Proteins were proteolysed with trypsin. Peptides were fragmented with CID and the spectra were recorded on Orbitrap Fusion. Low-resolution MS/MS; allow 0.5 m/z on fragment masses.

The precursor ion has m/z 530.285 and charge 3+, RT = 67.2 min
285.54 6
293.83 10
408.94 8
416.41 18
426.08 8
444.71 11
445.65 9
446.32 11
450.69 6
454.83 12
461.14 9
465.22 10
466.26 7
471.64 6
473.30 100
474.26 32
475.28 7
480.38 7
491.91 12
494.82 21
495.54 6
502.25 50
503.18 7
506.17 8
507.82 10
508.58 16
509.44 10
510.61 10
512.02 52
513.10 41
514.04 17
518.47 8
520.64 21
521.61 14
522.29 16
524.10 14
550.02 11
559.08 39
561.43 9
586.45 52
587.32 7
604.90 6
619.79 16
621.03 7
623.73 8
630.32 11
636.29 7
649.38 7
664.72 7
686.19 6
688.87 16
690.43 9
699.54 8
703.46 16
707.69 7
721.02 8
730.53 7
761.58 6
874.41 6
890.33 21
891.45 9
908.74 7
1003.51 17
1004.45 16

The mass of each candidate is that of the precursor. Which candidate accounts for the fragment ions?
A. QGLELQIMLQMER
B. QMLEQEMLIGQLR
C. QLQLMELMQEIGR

Selected: B, QMLEQEMLIGQLR.

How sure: 99%
Peaks accounted for: 473.30 y4, 586.45 y5, 502.25 b4 or b8++, 559.08 b9++, 474.26 y4 isotope, 890.33 b7, 1003.51 b8, 550.02 b9-H2O++, 630.32 b5, 293.83 y5++, 891.45 b7 isotope, 699.54 y6, 480.38 y8++